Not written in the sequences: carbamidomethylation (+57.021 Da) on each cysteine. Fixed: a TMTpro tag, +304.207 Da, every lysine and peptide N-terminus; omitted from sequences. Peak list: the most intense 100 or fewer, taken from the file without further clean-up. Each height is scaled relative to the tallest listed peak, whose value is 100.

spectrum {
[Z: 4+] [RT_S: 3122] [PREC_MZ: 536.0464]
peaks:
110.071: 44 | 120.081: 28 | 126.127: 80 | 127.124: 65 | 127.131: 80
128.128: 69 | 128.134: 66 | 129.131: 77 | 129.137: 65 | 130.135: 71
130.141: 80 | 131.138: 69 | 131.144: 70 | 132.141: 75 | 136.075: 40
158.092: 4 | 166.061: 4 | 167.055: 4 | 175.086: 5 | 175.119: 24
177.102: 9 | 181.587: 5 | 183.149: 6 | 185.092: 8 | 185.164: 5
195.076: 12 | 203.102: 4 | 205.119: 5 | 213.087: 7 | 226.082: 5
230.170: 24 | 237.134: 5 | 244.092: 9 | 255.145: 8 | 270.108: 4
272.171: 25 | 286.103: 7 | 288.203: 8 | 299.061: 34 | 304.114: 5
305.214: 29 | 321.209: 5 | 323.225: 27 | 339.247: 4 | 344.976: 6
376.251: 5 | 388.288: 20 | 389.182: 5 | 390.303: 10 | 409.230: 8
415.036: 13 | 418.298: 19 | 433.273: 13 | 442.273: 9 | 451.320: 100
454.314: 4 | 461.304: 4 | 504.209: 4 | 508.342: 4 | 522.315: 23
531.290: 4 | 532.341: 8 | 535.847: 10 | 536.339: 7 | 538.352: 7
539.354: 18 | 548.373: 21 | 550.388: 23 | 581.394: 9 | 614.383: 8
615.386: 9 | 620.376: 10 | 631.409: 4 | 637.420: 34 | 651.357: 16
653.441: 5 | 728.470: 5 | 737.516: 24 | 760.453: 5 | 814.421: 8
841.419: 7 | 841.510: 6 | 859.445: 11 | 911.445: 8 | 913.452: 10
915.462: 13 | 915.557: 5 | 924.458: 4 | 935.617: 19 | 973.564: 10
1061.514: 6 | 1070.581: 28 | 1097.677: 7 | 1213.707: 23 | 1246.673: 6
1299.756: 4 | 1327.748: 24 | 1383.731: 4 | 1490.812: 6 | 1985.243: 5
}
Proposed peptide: KPTYDNYELHPR
Probability: 0.99
PTMs: only the fixed ones
Calculated mass: 2140.1562 Da
Backbone bonds with an ion: 9 of 11
Source protein: Copper-transporting ATPase 1 (Atp7a, Q64430)
Protein positions: 1403-1414
Neutral mass: 2140.156 Da
Residues whose order the peaks leave open: P2-T3, Y4-D5
Peaks accounted for:
110.071 → immonium H
126.127 → reporter ion
127.124 → reporter ion
127.131 → reporter ion
128.128 → reporter ion
128.134 → reporter ion
129.131 → reporter ion
129.137 → reporter ion
130.135 → reporter ion
130.141 → reporter ion
131.138 → reporter ion
131.144 → reporter ion
132.141 → reporter ion
136.075 → immonium Y
158.092 → y1-NH3
175.119 → y1
205.119 → y3(2+)
255.145 → y2-NH3
272.171 → y2
305.214 → cleaved tag
409.230 → y3
522.315 → y4
651.357 → y5
737.516 → b1
814.421 → y6
935.617 → b3
1213.707 → b5
1299.756 → a6
1327.748 → b6
1490.812 → b7

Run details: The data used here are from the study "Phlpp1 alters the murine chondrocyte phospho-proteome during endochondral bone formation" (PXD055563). Taxonomy: Mus musculus. The sample: material: chondrocytes; extract: total protein (unenriched); fraction: 08. Protease used: trypsin. Spectra from Orbitrap Fusion Lumos.